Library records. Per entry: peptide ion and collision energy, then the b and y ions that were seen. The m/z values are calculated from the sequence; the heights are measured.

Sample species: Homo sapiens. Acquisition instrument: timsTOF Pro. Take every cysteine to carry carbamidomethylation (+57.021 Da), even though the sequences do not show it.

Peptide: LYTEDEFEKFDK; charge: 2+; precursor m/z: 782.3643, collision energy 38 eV
262.140 24 "y2"
277.155 100 "b2"
378.202 26 "b3"
409.208 45 "y3"
507.245 39 "b4"
537.303 55 "y4"
622.272 34 "b5"
666.346 32 "y5"
813.414 35 "y6"
898.383 22 "b7"
942.457 34 "y7"
1027.426 13 "b8"
1057.484 26 "y8"
1155.521 6 "b9"
1186.526 32 "y9"
1287.574 29 "y10"
1450.637 19 "y11"

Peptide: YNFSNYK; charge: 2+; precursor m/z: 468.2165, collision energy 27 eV
278.114 68 "b2"
424.219 63 "y3"
511.251 24 "y4"
512.214 24 "b4"
626.257 31 "b5"
658.320 64 "y5"
772.362 100 "y6"
789.320 21 "b6"

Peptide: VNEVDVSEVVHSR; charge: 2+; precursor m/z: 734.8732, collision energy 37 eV
262.151 10 "y2"
343.161 100 "b3"
399.210 15 "y3"
442.230 42 "b4"
498.278 18 "y4"
557.257 23 "b5"
597.347 13 "y5"
726.389 14 "y6"
813.421 48 "y7"
912.490 24 "y8"
971.468 4 "b9"
1027.517 19 "y9"
1070.536 8 "b10"
1126.585 17 "y10"
1255.628 13 "y11"

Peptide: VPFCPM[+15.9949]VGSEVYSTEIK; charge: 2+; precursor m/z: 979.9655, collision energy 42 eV
197.128 18 "b2"
260.197 19 "y2"
344.197 10 "b3"
389.239 17 "y3"
490.287 26 "y4"
504.228 100 "b4"
577.319 31 "y5"
601.280 8 "b5"
740.383 24 "y6"
748.316 25 "b6"
839.451 9 "y7"
847.384 27 "b7"
904.406 7 "b8"
968.494 8 "y8"
991.438 3 "b9"
1055.526 6 "y9"
1112.547 23 "y10"
1120.480 17 "b10"
1211.615 8 "y11"
1219.549 2 "b11"
1358.651 7 "y12"
1382.612 7 "b12"
1455.704 27 "y13"
1469.644 7 "b13"
1615.734 5 "y14"
1699.734 3 "b15"